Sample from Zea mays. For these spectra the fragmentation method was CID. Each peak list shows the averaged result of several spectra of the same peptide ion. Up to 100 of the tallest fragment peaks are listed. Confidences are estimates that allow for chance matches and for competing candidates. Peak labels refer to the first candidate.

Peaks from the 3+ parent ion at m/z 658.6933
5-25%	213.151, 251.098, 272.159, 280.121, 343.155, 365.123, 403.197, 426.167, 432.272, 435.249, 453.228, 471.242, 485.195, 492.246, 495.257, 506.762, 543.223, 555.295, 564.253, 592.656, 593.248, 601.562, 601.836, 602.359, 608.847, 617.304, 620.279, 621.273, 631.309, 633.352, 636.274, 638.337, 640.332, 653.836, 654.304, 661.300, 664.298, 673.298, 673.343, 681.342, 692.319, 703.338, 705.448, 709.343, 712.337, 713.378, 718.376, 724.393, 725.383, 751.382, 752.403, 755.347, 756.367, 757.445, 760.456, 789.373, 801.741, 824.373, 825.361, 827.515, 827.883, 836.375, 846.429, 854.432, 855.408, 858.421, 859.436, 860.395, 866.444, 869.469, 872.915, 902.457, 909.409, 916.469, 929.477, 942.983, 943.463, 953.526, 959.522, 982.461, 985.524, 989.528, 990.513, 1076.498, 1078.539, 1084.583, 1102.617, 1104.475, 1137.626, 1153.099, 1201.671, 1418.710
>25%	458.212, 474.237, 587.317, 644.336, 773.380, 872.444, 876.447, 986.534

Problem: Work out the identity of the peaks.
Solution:
- y3+, 403.20
- y4+, 474.24
- y5+, 587.32
- y6+, 644.34
- y7+, 773.38
- y8+, 872.44
- y9+, 985.52
- b3+, 272.16
- b6+, 633.35
- b8+, 876.45
- b9+, 989.53
- b10+, 1102.62
- b11+, 1201.67
- y7-NH3+, 756.37
- y8-H2O+, 854.43
- y8-NH3+, 855.41
- y17-H2O++, 942.98
- b8-H2O+, 858.42
- b10-H2O+, 1084.58
- int VNE, 343.16
- b8-H2O+ 13C, 859.44

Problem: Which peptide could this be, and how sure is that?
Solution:
- ALSYVVNELLVEGLANNR - very high

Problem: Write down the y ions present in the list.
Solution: y3, y4, y5, y6, y7, y8 and y9.

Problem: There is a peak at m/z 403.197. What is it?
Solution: m/z 403.197 is identified as y3+, representing the last 3 residues (NNR), charge 1+.

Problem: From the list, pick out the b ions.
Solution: b3, b6, b8, b9, b10 and b11.